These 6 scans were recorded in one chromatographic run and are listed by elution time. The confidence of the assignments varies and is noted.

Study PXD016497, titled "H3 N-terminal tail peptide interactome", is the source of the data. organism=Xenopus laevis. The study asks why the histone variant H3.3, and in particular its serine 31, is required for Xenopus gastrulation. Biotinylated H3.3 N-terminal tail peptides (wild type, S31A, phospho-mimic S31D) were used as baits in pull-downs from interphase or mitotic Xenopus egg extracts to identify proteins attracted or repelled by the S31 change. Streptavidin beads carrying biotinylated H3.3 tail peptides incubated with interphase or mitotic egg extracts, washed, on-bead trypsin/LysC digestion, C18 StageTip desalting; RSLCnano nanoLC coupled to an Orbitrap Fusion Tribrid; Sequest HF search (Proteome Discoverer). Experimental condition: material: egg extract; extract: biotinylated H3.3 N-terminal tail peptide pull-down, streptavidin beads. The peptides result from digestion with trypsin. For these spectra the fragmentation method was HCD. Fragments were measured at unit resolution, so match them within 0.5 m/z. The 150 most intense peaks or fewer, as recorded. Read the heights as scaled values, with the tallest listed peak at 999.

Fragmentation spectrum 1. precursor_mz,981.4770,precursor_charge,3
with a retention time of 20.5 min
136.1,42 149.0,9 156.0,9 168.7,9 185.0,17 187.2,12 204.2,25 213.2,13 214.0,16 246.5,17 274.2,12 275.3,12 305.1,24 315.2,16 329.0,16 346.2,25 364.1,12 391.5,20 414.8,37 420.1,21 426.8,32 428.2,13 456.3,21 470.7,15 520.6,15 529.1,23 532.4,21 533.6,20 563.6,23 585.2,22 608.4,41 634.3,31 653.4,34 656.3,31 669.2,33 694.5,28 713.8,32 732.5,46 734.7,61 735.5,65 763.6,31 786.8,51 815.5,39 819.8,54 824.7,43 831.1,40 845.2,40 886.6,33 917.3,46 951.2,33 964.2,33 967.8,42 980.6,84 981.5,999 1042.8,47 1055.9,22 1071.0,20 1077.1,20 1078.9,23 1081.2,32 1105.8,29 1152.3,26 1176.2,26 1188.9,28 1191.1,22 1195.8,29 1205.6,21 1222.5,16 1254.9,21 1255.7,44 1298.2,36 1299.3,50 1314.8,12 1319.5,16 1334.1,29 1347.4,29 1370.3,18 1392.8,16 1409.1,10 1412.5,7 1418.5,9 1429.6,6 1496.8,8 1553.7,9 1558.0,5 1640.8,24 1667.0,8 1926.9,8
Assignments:
| m/z | ion |
|---|---|
| 204.2 | y2 +GK |
| 532.4 | y6 |
| 886.6 | y19^2 |
| 1077.1 | y23^2 |
| 1370.3 | y30^2 |
| 734.7 | b17^2 |
| 763.6 | b18^2 +G |
| 1254.9 | b28^2 |
| 1334.1 | b30^2 +SA |
| 187.2 | y2-17 |
| 136.1 | immonium Y |
Possible identities:
1. GGSGSAAGSRGPARPSDGATSSSLSSYVSAAGK at M+2 (90%)
Monoisotopic mass: 2939.3969 Da
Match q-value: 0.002

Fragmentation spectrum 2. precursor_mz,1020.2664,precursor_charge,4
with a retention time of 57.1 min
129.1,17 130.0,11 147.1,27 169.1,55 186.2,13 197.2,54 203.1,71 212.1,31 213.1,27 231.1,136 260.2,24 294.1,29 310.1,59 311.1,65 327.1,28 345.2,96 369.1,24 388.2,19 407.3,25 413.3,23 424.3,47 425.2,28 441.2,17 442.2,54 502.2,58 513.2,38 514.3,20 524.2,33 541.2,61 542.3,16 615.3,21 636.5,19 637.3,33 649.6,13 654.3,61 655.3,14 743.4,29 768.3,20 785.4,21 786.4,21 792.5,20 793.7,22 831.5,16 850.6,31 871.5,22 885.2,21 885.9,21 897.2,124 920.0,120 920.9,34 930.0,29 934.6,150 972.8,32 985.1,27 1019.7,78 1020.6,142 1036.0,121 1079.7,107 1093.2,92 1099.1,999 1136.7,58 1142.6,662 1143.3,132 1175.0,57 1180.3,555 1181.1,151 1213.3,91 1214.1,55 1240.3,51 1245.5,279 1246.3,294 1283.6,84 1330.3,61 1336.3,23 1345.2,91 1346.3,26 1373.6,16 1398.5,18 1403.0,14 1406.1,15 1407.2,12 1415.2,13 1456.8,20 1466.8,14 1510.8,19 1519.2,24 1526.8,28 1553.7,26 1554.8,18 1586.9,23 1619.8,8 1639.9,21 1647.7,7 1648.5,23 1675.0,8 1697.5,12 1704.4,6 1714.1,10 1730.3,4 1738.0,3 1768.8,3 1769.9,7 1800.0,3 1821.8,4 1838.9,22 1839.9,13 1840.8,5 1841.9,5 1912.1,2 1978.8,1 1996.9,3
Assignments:
| m/z | ion |
|---|---|
| 147.1 | y1 +K |
| 260.2 | y2 +L |
| 502.2 | y4 +NQ |
| 615.3 | y5 +I |
| 743.4 | y6 +Q |
| 1526.8 | y15 |
| 792.5 | y16^2 +G |
| 1838.9 | y19 +PSA |
| 920.0 | y19^2 |
| 1036.0 | y31^3 |
| 1079.7 | y32^3 +M |
| 1142.6 | y34^3 +MG |
| 1180.3 | y35^3 +L |
| 1245.5 | y37^3 +PV |
| 1283.6 | y38^3 +N |
| 231.1 | b2 +TE |
| 345.2 | b3 +N |
| 442.2 | b4 +P |
| 541.2 | b5 +V |
| 654.3 | b6 +L |
| 785.4 | b7 +M |
| 327.1 | b3-18 |
| 524.2 | b5-17 |
| 637.3 | b6-17 |
| 203.1 | a2 |
| 513.2 | a5 |
| 542.3 | b5+i |
| 655.3 | b6+i |
| 1839.9 | y19+i |
Possible identities:
1. TENPVLMGMSSQN[Deamidated]GQLRGPLKPSAGPGGGGTQTQQINQLK (50%)
2. TENPVLMGMSSQNGQ[Deamidated]LRGPLKPSAGPGGGGTQTQQINQLK (15%)
3. TENPVLMGMSSQ[Deamidated]NGQLRGPLKPSAGPGGGGTQTQQINQLK (5%)
4. TENPVLMGMSSQNGQLR[Deamidated]GPLKPSAGPGGGGTQTQQINQLK (5%)

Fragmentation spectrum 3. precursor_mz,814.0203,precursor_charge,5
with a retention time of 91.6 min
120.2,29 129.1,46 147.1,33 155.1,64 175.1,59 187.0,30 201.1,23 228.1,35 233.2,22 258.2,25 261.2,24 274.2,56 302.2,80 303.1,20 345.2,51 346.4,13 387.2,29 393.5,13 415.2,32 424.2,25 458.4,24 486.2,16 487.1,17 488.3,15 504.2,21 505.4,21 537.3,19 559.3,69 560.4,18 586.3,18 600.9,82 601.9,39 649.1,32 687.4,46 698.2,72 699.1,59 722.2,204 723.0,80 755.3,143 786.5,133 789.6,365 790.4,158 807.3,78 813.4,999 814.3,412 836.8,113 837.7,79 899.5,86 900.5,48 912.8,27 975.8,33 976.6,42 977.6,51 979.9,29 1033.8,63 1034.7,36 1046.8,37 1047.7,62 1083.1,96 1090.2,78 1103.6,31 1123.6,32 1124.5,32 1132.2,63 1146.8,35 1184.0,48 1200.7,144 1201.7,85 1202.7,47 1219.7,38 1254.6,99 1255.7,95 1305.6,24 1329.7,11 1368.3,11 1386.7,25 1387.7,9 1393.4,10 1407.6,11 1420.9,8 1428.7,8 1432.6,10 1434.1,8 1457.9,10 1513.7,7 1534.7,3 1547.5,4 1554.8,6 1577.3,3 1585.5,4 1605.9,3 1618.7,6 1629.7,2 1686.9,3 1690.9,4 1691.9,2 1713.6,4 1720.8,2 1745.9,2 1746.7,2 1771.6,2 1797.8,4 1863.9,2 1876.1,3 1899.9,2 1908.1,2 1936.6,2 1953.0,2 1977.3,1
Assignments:
| m/z | ion |
|---|---|
| 175.1 | y1 +R |
| 274.2 | y2 +V |
| 345.2 | y3 +A |
| 458.4 | y4 +L |
| 559.3 | y5 +T |
| 687.4 | y6 +Q |
| 786.5 | y7 +V |
| 899.5 | y8 +I |
| 1103.6 | y10 +GF |
| 1200.7 | y11 +P |
| 600.9 | y11^2 |
| 1329.7 | y12 +E |
| 1386.7 | y13 +G |
| 1457.9 | y14 +A |
| 424.2 | b5 |
| 537.3 | b6 +I |
| 722.2 | b21^3 |
| 1132.2 | b22^2 +V |
| 755.3 | b22^3 |
| 789.6 | b23^3 +C |
| 1254.6 | b25^2 +AA |
| 836.8 | b25^3 |
| 1368.3 | b28^2 +VAG |
| 1432.6 | b29^2 +E |
| 977.6 | y20-18^2 |
| 155.1 | b2-18 |
| 120.2 | immonium F |
| 560.4 | y5+i |
| 900.5 | y8+i |
| 1201.7 | y11+i |
| 1387.7 | y13+i |
Possible identities:
1. ATGGHIITVEDHYREGGIGEAVCAAVAGEPGFIVQTLAVR at M+2 (99%)
Monoisotopic mass: 4063.0585 Da
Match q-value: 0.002
Taxon: Xenopus laevis

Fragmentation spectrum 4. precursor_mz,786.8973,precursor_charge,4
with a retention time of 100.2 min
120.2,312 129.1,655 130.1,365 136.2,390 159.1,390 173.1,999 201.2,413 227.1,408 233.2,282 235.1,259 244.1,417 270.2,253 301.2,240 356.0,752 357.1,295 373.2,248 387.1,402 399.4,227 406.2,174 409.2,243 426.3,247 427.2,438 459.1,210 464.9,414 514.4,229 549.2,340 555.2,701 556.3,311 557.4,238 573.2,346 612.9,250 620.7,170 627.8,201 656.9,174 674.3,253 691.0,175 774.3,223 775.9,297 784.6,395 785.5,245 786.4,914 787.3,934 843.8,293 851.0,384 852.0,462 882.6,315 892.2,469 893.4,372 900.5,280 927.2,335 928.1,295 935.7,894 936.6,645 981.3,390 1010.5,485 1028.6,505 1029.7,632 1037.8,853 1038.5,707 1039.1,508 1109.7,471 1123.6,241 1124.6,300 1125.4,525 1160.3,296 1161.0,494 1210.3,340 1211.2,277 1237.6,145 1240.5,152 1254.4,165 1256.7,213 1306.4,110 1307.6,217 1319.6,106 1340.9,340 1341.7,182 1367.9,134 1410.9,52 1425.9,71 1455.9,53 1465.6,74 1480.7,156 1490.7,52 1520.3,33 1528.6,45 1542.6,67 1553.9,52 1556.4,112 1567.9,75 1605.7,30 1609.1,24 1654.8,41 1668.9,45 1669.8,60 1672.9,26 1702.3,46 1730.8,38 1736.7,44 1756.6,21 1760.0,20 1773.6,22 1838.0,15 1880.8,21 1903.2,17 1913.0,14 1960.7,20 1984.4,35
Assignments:
| m/z | ion |
|---|---|
| 406.2 | y3 +KMK |
| 1028.6 | y8 |
| 627.8 | y10^2 +LL |
| 1367.9 | y11 +I |
| 1480.7 | y12 +L |
| 1567.9 | y13 +S |
| 784.6 | y13^2 |
| 1668.9 | y14 +T |
| 892.2 | y15^2 +N |
| 935.7 | y16^2 +S |
| 1037.8 | y18^2 +GF |
| 387.1 | b3 +WAE |
| 573.2 | b5 +SV |
| 129.1 | y1-18 |
| 1123.6 | y9-18 |
| 900.5 | a8 |
| 1237.6 | y22^2 or y10-17 |
| 120.2 | immonium F |
| 159.1 | immonium W |
Possible identities:
1. WAESVPEEAAGFSNTSLILLHQLEDKMK at M+1 (95%)
2. WAESVPEEAAGFSN[Deamidated]TSLILLHQLEDKMK (5%)
Monoisotopic mass: 3142.5645 Da
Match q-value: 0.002

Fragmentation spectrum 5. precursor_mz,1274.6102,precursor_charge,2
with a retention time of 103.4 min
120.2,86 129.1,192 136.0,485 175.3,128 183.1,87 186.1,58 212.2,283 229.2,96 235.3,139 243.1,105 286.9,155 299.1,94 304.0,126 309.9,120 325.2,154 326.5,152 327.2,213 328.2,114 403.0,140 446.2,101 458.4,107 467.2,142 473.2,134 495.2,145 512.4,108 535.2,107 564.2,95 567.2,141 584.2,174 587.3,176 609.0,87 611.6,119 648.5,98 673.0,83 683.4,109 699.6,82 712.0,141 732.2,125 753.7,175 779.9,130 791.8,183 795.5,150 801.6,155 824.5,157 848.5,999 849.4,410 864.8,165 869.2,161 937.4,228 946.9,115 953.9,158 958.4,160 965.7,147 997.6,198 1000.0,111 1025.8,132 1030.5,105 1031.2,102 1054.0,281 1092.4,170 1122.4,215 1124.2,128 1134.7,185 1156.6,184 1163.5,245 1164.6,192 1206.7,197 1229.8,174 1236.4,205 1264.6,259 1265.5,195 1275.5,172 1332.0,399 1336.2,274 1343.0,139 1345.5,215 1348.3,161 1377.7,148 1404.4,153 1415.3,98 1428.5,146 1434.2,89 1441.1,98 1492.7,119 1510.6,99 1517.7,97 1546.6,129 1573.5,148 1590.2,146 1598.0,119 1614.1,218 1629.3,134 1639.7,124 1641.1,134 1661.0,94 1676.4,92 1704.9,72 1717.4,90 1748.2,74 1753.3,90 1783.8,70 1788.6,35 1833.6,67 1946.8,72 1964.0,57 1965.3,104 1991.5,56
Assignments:
| m/z | ion |
|---|---|
| 175.3 | y1 +R |
| 535.2 | y4 +NFV |
| 848.5 | y7 +PSE |
| 1092.4 | y9 +ED |
| 1163.5 | y10 +A |
| 1264.6 | y11 +T |
| 1377.7 | y12 +I |
| 1492.7 | y13 +D |
| 1639.7 | y14 +F |
| 1964.0 | y17 +PNI |
| 327.2 | b2 +YY |
| 584.2 | b5 +VSA |
| 795.5 | b7 +PN |
| 1946.8 | y17-17 |
| 495.2 | b4-18 |
| 299.1 | a2 |
| 120.2 | immonium F |
| 849.4 | y7+i |
| 1164.6 | y10+i |
| 1265.5 | y11+i |
Possible identities:
1. YYVSAPNIFDITAEDPSENFVR at M+1 (99%)
Monoisotopic mass: 2546.1965 Da
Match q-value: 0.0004
Taxon: Xenopus laevis

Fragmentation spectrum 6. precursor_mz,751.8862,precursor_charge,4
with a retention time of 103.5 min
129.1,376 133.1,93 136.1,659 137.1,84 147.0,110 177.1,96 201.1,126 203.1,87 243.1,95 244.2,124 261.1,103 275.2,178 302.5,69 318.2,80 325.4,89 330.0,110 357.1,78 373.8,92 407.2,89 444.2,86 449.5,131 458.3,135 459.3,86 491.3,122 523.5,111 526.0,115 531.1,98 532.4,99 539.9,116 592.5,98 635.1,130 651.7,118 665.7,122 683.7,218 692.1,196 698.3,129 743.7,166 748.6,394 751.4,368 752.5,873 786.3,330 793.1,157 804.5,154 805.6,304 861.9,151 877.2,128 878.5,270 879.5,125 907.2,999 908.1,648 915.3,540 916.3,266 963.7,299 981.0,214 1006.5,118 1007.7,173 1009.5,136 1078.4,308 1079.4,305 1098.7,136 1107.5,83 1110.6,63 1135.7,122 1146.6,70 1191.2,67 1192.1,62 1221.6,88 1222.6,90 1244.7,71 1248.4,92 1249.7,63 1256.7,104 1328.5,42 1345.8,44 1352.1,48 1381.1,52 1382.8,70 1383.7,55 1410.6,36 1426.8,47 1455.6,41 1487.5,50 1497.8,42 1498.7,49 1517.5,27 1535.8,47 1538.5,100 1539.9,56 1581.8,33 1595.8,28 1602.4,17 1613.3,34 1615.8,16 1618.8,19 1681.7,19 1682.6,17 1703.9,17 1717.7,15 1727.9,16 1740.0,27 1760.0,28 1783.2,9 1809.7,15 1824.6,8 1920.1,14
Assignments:
| m/z | ion |
|---|---|
| 147.0 | y1 +K |
| 275.2 | y2 +K |
| 459.3 | y4 +AL |
| 1098.7 | y9 |
| 635.1 | y11^2 +GL |
| 1382.8 | y12 +N |
| 692.1 | y12^2 |
| 748.6 | y13^2 +L |
| 878.5 | y15^2 +FI |
| 907.2 | y16^2 +G |
| 963.7 | y17^2 +L |
| 786.3 | b7 |
| 915.3 | b8 +E |
| 458.3 | b8^2 |
| 1078.4 | b9 +Y |
| 539.9 | b9^2 |
| 698.3 | b12^2 +LGF |
| 129.1 | y1-18 |
| 136.1 | immonium Y |
| 916.3 | b8+i |
| 1383.7 | y12+i |
Possible identities:
1. GRQEDAEEYLGFILNGLHEEMLALKK at M+1 (95%)
Monoisotopic mass: 3002.5172 Da
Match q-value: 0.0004